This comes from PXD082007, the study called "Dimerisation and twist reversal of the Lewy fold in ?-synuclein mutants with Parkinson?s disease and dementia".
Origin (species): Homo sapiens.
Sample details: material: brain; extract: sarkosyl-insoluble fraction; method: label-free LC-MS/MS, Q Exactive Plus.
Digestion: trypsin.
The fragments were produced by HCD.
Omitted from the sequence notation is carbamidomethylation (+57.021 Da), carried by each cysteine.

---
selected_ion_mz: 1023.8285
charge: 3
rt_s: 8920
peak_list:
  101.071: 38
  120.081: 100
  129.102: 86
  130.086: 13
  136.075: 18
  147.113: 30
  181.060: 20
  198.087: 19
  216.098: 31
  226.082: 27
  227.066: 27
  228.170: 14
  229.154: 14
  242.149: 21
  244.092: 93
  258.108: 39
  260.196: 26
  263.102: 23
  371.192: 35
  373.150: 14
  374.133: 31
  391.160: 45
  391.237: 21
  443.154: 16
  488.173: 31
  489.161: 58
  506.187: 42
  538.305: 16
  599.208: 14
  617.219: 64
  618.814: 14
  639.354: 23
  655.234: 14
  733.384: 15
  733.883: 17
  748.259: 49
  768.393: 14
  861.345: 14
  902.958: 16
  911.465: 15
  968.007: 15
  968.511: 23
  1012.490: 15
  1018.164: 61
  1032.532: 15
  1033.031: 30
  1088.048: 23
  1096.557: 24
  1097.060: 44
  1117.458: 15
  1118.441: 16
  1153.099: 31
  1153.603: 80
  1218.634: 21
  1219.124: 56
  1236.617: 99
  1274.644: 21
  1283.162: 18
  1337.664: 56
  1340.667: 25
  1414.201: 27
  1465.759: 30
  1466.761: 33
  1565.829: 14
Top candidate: QDFDQMLQEIQEVKTPEELETFMLK
Match probability: 0.99
Alternative assignments: nothing close
Modifications: none
Formula: C135H213N31O46S2
Calculated mass: 3068.4722 Da
Stretches of unproven order: Q1-D2, Q5-M6, Q11-V13, P16-L19
Peaks accounted for: y1+ (147.113), y2+ (260.196), y3+ (391.237), y4+ (538.305), y5+ (639.354), y6+ (768.393), y10+ (1236.617), y10++ (618.814), y11+ (1337.664), y12+ (1465.759), y12++ (733.384), y15++ (911.465), y16++ (968.007), y17++ (1032.532), y18++ (1096.557), y19++ (1153.099), b2+ (244.092), b3+ (391.160), b4+ (506.187), y1-H2O+ (129.102), y1-NH3+ (130.086), y15-NH3++ (902.958), y18-NH3++ (1088.048), b2-H2O+ (226.082), b2-NH3+ (227.066), b3-H2O+ (373.150), b3-NH3+ (374.133), b4-H2O+ (488.173), b4-NH3+ (489.161), b5-NH3+ (617.219), b6-NH3+ (748.259), b7-NH3+ (861.345), b9-H2O+ (1117.458), b9-NH3+ (1118.441), a1+ (101.071), a2+ (216.098), precursor-NH3+++ (1018.164), internal-VK (228.170), internal-LQ (242.149), internal-QE (258.108), internal-DF (263.102), internal-LQE (371.192), immonium F (120.081), y12++ M+1 (733.883), y16++ M+1 (968.511), y17++ M+1 (1033.031), y18++ M+1 (1097.060), y19++ M+1 (1153.603), y12+ M+1 (1466.761)